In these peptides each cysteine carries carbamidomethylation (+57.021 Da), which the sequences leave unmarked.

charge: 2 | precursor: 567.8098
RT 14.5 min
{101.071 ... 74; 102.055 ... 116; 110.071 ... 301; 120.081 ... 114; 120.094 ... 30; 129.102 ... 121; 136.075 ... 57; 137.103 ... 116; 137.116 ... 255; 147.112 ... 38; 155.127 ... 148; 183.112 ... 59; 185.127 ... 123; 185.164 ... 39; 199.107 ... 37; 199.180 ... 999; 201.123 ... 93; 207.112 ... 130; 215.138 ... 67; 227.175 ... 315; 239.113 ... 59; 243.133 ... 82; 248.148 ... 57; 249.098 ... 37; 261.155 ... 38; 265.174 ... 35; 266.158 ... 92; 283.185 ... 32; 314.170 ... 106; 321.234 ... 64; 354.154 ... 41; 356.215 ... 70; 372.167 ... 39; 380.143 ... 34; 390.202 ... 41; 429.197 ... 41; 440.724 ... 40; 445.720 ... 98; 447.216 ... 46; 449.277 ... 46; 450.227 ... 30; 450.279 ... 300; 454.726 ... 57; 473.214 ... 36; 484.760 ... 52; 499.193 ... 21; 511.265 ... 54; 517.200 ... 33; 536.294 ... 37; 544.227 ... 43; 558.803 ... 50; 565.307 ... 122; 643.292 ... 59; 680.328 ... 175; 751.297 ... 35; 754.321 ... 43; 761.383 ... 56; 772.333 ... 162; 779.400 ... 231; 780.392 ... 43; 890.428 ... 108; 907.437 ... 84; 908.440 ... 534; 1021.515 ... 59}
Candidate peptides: {"LIEVDDER[+10.0083]K[+8.0142]": "secure"}
Molecular formula: C35[13C]12H81N7[15N]6O18; Monoisotopic mass: 1133.6047 Da; Error: +0.3 ppm; Matched intensity: 59%; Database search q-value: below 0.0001; Protein match: Small ribosomal subunit protein eS6 (RPS6, P62753); Protein's organism: Homo sapiens; Residues whose order the peaks leave open: none
Peak identities:
{101.071 ... 74 = n/a; 102.055 ... 116 = E immonium; 110.071 ... 301 = n/a; 120.081 ... 114 = n/a; 120.094 ... 30 = n/a; 129.102 ... 121 = n/a; 136.075 ... 57 = n/a; 137.103 ... 116 = n/a; 137.116 ... 255 = y1-18; 147.112 ... 38 = n/a; 155.127 ... 148 = y1; 183.112 ... 59 = n/a; 185.127 ... 123 = n/a; 185.164 ... 39 = n/a; 199.107 ... 37 = n/a; 199.180 ... 999 = a2; 201.123 ... 93 = n/a; 207.112 ... 130 = n/a; 215.138 ... 67 = int. IE-28; 227.175 ... 315 = b2; 239.113 ... 59 = n/a; 243.133 ... 82 = int. IE; 248.148 ... 57 = n/a; 249.098 ... 37 = n/a; 261.155 ... 38 = n/a; 265.174 ... 35 = n/a; 266.158 ... 92 = n/a; 283.185 ... 32 = n/a; 314.170 ... 106 = n/a; 321.234 ... 64 = y2; 354.154 ... 41 = n/a; 356.215 ... 70 = b3; 372.167 ... 39 = n/a; 380.143 ... 34 = n/a; 390.202 ... 41 = y6(2+); 429.197 ... 41 = n/a; 440.724 ... 40 = n/a; 445.720 ... 98 = y7-18(2+); 447.216 ... 46 = n/a; 449.277 ... 46 = n/a; 450.227 ... 30 = n/a; 450.279 ... 300 = y3; 454.726 ... 57 = y7(2+); 473.214 ... 36 = n/a; 484.760 ... 52 = n/a; 499.193 ... 21 = n/a; 511.265 ... 54 = y8(2+); 517.200 ... 33 = n/a; 536.294 ... 37 = n/a; 544.227 ... 43 = n/a; 558.803 ... 50 = p-18(2+); 565.307 ... 122 = y4; 643.292 ... 59 = n/a; 680.328 ... 175 = y5; 751.297 ... 35 = n/a; 754.321 ... 43 = n/a; 761.383 ... 56 = y6-18; 772.333 ... 162 = n/a; 779.400 ... 231 = y6; 780.392 ... 43 = n/a; 890.428 ... 108 = y7-18; 907.437 ... 84 = n/a; 908.440 ... 534 = y7; 1021.515 ... 59 = y8}

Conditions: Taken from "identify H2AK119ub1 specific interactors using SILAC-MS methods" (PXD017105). Sample organism: Homo sapiens. The sample: strain: HEK293T; material: nuclear extract pull-down; extract: mononucleosome pull-down, in-gel digest; bait: H2AK119ub1 mononucleosome and unmodified H2A mononucleosome mixed. The digest was prepared with trypsin. Acquired on Q Exactive with HCD.